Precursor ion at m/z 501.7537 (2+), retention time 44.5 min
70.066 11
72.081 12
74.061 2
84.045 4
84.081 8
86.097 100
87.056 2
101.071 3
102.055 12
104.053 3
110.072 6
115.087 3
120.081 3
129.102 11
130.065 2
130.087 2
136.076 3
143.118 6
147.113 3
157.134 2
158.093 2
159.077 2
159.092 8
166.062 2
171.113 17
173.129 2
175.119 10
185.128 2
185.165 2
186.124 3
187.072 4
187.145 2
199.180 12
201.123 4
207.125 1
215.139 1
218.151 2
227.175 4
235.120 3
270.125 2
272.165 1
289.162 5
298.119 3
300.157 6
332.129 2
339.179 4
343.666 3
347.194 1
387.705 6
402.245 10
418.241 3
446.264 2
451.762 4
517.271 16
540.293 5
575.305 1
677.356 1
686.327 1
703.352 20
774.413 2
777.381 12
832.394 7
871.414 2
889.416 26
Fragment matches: 84.045 is E-18 immonium, 86.097 is L/I immonium, 87.056 is N immonium, 102.055 is E immonium, 143.118 is a(2), 158.093 is y(1)-17, 159.077 is int GE-28, 159.092 is W immonium, 171.113 is b(2), 175.119 is y(1), 187.072 is int GE, 289.162 is y(2), 300.157 is b(3), 343.666 is y(5)-17^2, 402.245 is y(3), 517.271 is y(4), 686.327 is y(5)-17, 703.352 is y(5), 832.394 is y(6), 889.416 is y(7)
Candidate peptides:
1) LGEWDLNR	secure
Molecular formula: C44H67N13O14; Monoisotopic mass: 1001.4930 Da; Precursor mass error: -0.2 ppm; Share of listed intensity explained: 61%; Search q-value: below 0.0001; Source protein: Carboxynorspermidine/carboxyspermidine decarboxylase (Pden_2956, A1B696); Protein positions: 145-152; Organism: Paracoccus denitrificans; Observed mass: 1001.493 Da; Stretches of unproven order: none

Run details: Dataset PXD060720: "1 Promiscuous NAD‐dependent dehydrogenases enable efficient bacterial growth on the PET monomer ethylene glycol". Species sampled: Paracoccus denitrificans SD1. The sample: material: cells. Proteolytic enzyme: trypsin. Fragmentation was carried out by HCD, with Orbitrap Exploris 480 as the instrument.